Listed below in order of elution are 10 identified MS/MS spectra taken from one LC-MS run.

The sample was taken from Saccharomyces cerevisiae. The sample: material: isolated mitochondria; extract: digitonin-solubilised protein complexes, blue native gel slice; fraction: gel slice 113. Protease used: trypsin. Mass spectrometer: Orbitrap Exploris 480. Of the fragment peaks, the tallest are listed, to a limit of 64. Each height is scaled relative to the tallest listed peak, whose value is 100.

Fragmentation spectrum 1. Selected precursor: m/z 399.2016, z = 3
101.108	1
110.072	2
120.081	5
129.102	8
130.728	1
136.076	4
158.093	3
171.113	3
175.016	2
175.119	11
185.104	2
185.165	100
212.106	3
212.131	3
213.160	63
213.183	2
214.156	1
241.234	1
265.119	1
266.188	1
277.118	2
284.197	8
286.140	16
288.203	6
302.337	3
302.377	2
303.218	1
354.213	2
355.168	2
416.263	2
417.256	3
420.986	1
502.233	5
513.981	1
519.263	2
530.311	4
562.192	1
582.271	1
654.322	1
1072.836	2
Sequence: KFENM[+15.9949]NQIR
Estimated confidence: 90%
Other candidates: none
Calculated mass: 1194.5815 Da | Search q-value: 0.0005 | Protein match: Glutamyl-tRNA(Gln) amidotransferase subunit F, mitochondrial (GTF1, P53260) | Observed mass: 1194.583 Da
What each peak is:
- 101.11: a1
- 120.08: imm. F
- 158.09: y1-NH3
- 175.12: y1
- 288.20: y2
- 416.26: y3
- 502.23: b4-NH3
- 519.26: b4
- 530.31: y4

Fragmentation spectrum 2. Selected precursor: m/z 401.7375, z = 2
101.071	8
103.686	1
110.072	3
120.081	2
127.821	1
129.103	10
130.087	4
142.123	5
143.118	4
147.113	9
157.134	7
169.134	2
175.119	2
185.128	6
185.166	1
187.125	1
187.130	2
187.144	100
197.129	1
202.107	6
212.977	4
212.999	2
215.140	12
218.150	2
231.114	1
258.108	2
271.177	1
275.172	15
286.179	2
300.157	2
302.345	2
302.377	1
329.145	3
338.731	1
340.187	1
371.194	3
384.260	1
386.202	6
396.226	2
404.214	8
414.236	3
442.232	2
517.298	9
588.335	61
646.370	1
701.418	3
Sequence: TIALEGAK
Estimated confidence: 99%
Other candidates: none
Calculated mass: 801.4596 Da | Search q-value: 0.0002 | Protein match: Peroxisomal hydratase-dehydrogenase-epimerase (FOX2, Q02207) | Observed mass: 801.460 Da
What each peak is:
- 129.10: y1-H2O
- 130.09: y1-NH3
- 147.11: y1
- 157.13: internal IA-CO
- 185.13: internal IA
- 187.14: a2
- 197.13: b2-H2O
- 215.14: b2
- 218.15: y2
- 258.11: internal EGA
- 275.17: y3
- 286.18: b3
- 300.16: internal LEG
- 371.19: internal ALEG
- 386.20: y4-H2O
- 404.21: y4
- 517.30: y5
- 588.34: y6
- 701.42: y7

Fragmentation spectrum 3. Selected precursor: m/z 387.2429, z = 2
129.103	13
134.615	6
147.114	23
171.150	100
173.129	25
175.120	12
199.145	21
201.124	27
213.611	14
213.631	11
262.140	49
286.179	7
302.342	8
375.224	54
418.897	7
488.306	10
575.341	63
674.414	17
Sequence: VVSIIDK
Estimated confidence: 99%
Other candidates: none
Calculated mass: 772.4695 Da | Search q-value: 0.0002 | Protein match: Ubiquinone biosynthesis monooxygenase COQ6, mitochondrial (COQ6, P53318) | Observed mass: 772.471 Da
What each peak is:
- 129.10: y1-H2O
- 147.11: y1
- 171.15: a2
- 173.13: internal SI-CO
- 199.15: b2
- 201.12: internal SI
- 262.14: y2
- 286.18: b3
- 375.22: y3
- 488.31: y4
- 575.34: y5
- 674.41: y6

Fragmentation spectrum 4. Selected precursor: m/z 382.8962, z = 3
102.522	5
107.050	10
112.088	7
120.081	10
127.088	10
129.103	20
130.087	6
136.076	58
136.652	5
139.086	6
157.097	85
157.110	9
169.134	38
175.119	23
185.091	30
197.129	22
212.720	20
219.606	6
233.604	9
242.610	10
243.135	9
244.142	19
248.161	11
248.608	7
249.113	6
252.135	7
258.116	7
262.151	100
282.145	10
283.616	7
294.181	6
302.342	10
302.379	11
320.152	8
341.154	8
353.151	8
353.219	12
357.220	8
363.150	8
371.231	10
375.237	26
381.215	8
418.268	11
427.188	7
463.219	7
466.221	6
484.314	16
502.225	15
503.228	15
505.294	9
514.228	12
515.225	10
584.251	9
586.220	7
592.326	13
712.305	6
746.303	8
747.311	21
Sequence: KLELASSGLTK
Estimated confidence: 90%
Other candidates: none
Calculated mass: 1145.6656 Da | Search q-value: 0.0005 | Protein match: Dynamin-like GTPase MGM1, mitochondrial (MGM1, P32266) | Observed mass: 1145.667 Da
What each peak is:
- 129.10: y1-H2O
- 130.09: y1-NH3
- 248.16: y2
- 353.22: b3-H2O
- 371.23: b3
- 418.27: y4
- 484.31: b4
- 505.29: y5
- 592.33: y6

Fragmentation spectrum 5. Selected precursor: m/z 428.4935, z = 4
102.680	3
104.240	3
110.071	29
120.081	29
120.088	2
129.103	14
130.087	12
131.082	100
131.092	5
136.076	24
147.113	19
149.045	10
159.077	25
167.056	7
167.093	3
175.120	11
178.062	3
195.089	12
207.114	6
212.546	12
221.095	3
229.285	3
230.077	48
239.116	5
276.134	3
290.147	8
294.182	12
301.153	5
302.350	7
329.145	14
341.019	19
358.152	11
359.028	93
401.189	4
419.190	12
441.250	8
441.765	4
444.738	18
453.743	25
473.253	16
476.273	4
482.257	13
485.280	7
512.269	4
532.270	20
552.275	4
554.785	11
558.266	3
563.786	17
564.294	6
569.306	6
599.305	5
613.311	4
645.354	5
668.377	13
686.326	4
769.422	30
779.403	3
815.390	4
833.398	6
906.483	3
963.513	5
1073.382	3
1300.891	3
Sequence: KRQELLNSPLIEDR
Estimated confidence: 90%
Other candidates: none
Calculated mass: 1709.9424 Da | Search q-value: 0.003 | Protein match: DNA-directed RNA polymerase, mitochondrial (RPO41, P13433) | Observed mass: 1709.945 Da
What each peak is:
- 175.12: y1
- 290.15: y2
- 419.19: y3
- 441.77: b7^2+
- 476.27: b8-H2O^2+
- 485.28: b8^2+
- 532.27: y4
- 645.35: y5
Likely interfering peptide: SAYGHTVQFFK [z=3] - y1 147.11, b2 159.08, y2 294.18, y3 441.25, y5 668.38, y7 906.48, y8 963.51

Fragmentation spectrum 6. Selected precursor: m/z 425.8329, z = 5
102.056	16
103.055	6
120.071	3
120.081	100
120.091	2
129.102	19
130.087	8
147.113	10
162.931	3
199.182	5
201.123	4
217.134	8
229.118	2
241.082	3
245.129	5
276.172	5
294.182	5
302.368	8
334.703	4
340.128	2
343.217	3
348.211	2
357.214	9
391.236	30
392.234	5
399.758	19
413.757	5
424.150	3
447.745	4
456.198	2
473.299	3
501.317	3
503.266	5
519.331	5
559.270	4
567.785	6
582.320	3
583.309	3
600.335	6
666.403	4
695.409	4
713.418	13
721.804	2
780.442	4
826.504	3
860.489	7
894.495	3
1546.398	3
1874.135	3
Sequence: KDKIDLLFEENNFKPFK
Estimated confidence: 99%
Other candidates: none
Calculated mass: 2124.1255 Da | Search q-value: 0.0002 | Protein match: Rotenone-insensitive NADH-ubiquinone oxidoreductase, mitochondrial (NDI1, P32340) | Observed mass: 2124.128 Da
What each peak is:
- 102.06: imm. E
- 120.08: imm. F
- 129.10: y1-H2O
- 130.09: y1-NH3
- 147.11: y1
- 201.12: internal ID-CO
- 217.13: internal PF-CO
- 229.12: internal ID
- 245.13: internal PF
- 276.17: b7^3+
- 294.18: y2
- 348.21: b6-H2O^2+
- 357.21: b6^2+
- 391.24: y3
- 413.76: b7^2+
- 447.75: y7^2+
- 501.32: y4-H2O
- 503.27: y8-H2O^2+
- 519.33: y4
- 567.79: y9-H2O^2+
- 582.32: b5-H2O
- 583.31: b5-NH3
- 600.34: b5
- 666.40: y5
- 695.41: b6-H2O
- 713.42: b6
- 780.44: y6
- 826.50: b7
- 894.50: y7

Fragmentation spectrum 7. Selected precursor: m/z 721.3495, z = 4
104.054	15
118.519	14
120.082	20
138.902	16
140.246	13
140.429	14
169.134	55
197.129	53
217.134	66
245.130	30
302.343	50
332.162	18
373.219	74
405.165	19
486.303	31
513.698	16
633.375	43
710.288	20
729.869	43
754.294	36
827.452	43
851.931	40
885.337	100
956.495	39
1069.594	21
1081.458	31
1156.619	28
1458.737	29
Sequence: IC[+57.0215]HDNNMPVVPFSGGTSLEGHFLPTR
Estimated confidence: 90%
Other candidates: none
Calculated mass: 2881.3640 Da | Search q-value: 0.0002 | Protein match: D-lactate dehydrogenase [cytochrome] 1, mitochondrial (DLD1, P32891) | Observed mass: 2881.369 Da
What each peak is:
- 104.05: imm. M
- 120.08: imm. F
- 169.13: internal PV-CO
- 197.13: internal PV
- 217.13: internal PF-CO
- 245.13: internal PF
- 332.16: internal PFS
- 373.22: y3
- 486.30: y4
- 633.38: y5
- 729.87: y14^2+
- 754.29: b6
- 827.45: y7
- 851.93: y16^2+
- 885.34: b7
- 956.50: y8
- 1081.46: b9
- 1156.62: y10
- 1458.74: y14

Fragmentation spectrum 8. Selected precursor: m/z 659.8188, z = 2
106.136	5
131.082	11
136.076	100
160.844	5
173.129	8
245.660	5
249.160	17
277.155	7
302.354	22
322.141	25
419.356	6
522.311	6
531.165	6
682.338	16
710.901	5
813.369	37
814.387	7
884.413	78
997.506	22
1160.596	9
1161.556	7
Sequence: SAYLAMC[+57.0215]LSFR
Estimated confidence: 99%
Other candidates: none
Calculated mass: 1317.6210 Da | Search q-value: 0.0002 | Protein match: External NADH-ubiquinone oxidoreductase 1, mitochondrial (NDE1, P40215) | Observed mass: 1317.623 Da
What each peak is:
- 131.08: a2
- 136.08: imm. Y
- 249.16: internal YL-CO
- 277.16: internal YL
- 322.14: b3
- 522.31: y4
- 682.34: y5
- 813.37: y6
- 884.41: y7
- 997.51: y8

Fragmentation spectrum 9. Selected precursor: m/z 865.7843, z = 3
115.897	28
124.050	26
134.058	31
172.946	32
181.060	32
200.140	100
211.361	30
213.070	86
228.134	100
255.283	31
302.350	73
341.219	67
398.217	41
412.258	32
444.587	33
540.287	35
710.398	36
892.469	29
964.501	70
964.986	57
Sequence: NILAAGQPTSSSSLASSLEAAVAAHNK
Estimated confidence: 90%
Other candidates: none
Calculated mass: 2594.3300 Da | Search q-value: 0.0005 | Protein match: Glutathione transferase 3 (GTT3, P39996) | Observed mass: 2594.331 Da
What each peak is:
- 200.14: a2
- 228.13: b2
- 341.22: b3
- 398.22: y3
- 412.26: b4
- 540.29: y5
- 710.40: y7
- 892.47: y9-H2O
- 964.50: y20^2+

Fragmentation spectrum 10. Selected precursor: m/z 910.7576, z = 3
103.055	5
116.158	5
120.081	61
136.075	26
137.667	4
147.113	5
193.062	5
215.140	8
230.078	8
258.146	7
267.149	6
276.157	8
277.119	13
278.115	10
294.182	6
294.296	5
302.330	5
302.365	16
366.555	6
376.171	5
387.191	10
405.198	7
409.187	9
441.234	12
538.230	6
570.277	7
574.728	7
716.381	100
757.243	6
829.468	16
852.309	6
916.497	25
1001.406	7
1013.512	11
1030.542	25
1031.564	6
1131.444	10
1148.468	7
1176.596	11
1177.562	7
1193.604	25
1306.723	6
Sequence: NDDNNNSINFFEIYNSLPTLEEK
Estimated confidence: 99%
Other candidates: none
Calculated mass: 2729.2457 Da | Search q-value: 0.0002 | Protein match: DNA-directed RNA polymerase, mitochondrial (RPO41, P13433) | Observed mass: 2729.251 Da
What each peak is:
- 120.08: imm. F
- 136.08: imm. Y
- 147.11: y1
- 215.14: internal TL
- 230.08: b2
- 258.15: y2-H2O
- 276.16: y2
- 277.12: internal FE
- 278.12: internal YN
- 387.19: y3-H2O
- 405.20: y3
- 409.19: internal NFF
- 441.23: internal PTLE
- 538.23: internal NFFE
- 570.28: internal PTLEE
- 716.38: y6
- 757.24: b7-NH3
- 829.47: y7
- 916.50: y8
- 1001.41: b9
- 1013.51: y9-NH3
- 1030.54: y9
- 1131.44: b10-NH3
- 1148.47: b10
- 1176.60: y10-NH3
- 1193.60: y10